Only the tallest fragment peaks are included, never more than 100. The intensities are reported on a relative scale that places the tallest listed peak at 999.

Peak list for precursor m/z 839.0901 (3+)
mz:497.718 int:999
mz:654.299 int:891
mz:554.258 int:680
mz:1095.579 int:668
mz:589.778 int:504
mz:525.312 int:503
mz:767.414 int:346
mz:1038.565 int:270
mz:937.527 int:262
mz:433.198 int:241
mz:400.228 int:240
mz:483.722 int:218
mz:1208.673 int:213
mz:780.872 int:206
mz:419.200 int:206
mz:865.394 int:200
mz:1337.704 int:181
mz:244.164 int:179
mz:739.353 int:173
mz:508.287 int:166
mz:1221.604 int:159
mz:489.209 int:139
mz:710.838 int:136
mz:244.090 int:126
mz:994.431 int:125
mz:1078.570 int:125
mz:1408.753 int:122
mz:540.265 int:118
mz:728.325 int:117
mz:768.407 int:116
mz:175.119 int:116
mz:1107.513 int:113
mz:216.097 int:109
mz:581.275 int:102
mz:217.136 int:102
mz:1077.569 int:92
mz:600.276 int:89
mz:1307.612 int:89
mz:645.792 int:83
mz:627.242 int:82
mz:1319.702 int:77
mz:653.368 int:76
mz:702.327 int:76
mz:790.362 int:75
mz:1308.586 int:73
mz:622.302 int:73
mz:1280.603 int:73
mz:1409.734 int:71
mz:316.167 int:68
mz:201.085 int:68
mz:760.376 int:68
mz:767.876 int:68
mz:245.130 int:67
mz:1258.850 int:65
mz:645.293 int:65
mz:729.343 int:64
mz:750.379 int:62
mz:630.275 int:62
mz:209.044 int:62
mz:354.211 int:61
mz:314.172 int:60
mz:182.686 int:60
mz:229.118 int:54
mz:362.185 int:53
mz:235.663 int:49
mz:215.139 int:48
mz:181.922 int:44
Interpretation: NEAERQHELAELGTVANQPGPVR
Conf.: very high
Runners-up: none in contention
Modified residues: none
Chemical formula: C105H171N35O37
Error: -3.6 ppm
Share of listed intensity explained: 77%
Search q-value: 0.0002
From protein: DUF3209 domain-containing protein (NITMOv2_1591, A0A0K2GAP3)
Location: 21-43
Species: Nitrospira moscoviensis
Measured neutral mass: 2514.248 Da
Fragment matches: y1 = 175.119, y5 = 525.312, y6 = 653.368, y7 = 767.414, y9 = 937.527, y10 = 1038.565, y11 = 1095.579, y12 = 1208.673, y13 = 1337.704, y14 = 1408.753, b2 = 244.090, b5 = 600.276, b6 = 728.325, b7 = 865.394, b7++ = 433.198, b8 = 994.431, b8++ = 497.718, b9 = 1107.513, b9++ = 554.258, b10++ = 589.778, b11 = 1307.612, b11++ = 654.299, b12++ = 710.838, b13++ = 739.353, y3-NH3 = 354.211, y5-NH3 = 508.287, y7-NH3 = 750.379, y11-H2O = 1077.569, y11-NH3 = 1078.570, y13-H2O = 1319.702, b8-NH3++ = 489.209, b10-NH3++ = 581.275, b11-H2O++ = 645.293, b11-NH3++ = 645.792, b12-NH3++ = 702.327, b14-H2O++ = 780.872, a2 = 216.097, internal EA = 201.085, internal ELA = 314.172

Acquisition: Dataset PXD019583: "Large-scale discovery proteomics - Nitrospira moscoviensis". Source species: Nitrospira moscoviensis. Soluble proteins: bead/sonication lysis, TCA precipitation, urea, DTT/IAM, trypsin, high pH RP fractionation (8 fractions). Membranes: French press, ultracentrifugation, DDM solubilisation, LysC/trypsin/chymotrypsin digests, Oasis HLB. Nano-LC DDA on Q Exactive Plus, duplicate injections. Recorded for this sample: run type: fraction series; strain: M-1; genome: NZ_CP011801.1; material: cells; medium: NOB mineral salts medium with nitrite; setting: membrane bioreactor, steady state; extract: soluble protein fraction, high pH reversed-phase fractionated; fraction: high pH fraction 3. The protease here was trypsin.